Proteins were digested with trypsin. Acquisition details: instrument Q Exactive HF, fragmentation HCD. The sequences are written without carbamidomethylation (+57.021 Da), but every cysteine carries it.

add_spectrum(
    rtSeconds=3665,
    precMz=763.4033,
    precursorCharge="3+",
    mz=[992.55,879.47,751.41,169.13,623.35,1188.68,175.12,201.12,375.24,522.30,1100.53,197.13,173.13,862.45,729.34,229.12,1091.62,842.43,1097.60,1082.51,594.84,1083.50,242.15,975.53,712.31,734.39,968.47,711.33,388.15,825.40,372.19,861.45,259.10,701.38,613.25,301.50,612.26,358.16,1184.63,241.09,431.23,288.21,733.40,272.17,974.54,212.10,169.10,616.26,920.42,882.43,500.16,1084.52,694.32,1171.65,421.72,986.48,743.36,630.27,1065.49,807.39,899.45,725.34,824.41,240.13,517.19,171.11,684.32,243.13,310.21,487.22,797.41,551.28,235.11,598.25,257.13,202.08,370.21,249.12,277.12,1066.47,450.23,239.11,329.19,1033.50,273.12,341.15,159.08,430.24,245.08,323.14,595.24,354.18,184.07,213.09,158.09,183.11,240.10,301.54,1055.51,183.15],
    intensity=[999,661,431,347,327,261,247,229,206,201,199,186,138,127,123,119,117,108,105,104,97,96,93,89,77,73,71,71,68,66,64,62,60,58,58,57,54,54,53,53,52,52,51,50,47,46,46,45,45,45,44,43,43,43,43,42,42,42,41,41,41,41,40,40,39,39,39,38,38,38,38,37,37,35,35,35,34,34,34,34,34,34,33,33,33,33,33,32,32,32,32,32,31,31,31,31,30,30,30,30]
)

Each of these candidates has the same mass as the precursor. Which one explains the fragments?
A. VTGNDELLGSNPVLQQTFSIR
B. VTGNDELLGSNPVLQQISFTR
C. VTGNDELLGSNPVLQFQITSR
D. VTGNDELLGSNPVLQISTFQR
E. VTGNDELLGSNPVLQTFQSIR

It's A: VTGNDELLGSNPVLQQTFSIR. Tally of matched b and y ions: 20 for A, 17 for B, 16 for C, 16 for D and 18 for E.

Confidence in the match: 0.99
Ions assigned: {"y(1) +R": 175.12, "y(2) +I": 288.21, "y(3) +S": 375.24, "y(4) +F": 522.30, "y(5) +T": 623.35, "y(6) +Q": 751.41, "y(7) +Q": 879.47, "y(8) +L": 992.55, "y(9) +V": 1091.62, "y(10) +P": 1188.68, "y(10) 2+": 594.84, "b(2) +VT": 201.12, "b(4) +GN": 372.19, "b(5) +D": 487.22, "b(6) +E": 616.26, "b(7) +L": 729.34, "b(8) +L": 842.43, "b(9) +G": 899.45, "b(10) +S": 986.48, "b(11) +N": 1100.53, "y(1)-NH3": 158.09, "y(6)-H2O": 733.40, "y(6)-NH3": 734.39, "y(7)-H2O": 861.45, "y(7)-NH3": 862.45, "y(7)-H2O 2+": 431.23, "y(8)-H2O": 974.54, "y(8)-NH3": 975.53, "y(10)-NH3": 1171.65, "b(2)-H2O": 183.11, "b(3)-H2O": 240.13, "b(4)-H2O": 354.18, "b(6)-H2O": 598.25, "b(7)-H2O": 711.33, "b(7)-NH3": 712.31, "b(8)-H2O": 824.41, "b(8)-NH3": 825.40, "b(9)-NH3": 882.43, "b(10)-H2O": 968.47, "b(11)-H2O": 1082.51, "b(11)-NH3": 1083.50, "a(2)": 173.13, "internal TG": 159.08, "internal PV-CO": 169.13, "internal LG": 171.11, "internal SN-H2O": 184.07, "internal PV": 197.13, "internal SN": 202.08, "internal NP": 212.10, "internal FS": 235.11, "internal GSN-H2O": 241.09, "internal LQ": 242.15, "internal EL": 243.13, "internal DE": 245.08, "internal TF": 249.12, "internal QQ": 257.13, "internal GSN": 259.10, "internal TGN": 273.12, "internal PVL": 310.21, "internal LQQ": 370.21, "internal TGND": 388.15}
Probable second peptide in the scan: DLLSPDALASLTPGR [z=2] - b(2) 229.12, y(3) 329.19, y(4) 430.24, y(11) 1097.60, y(12) 1184.63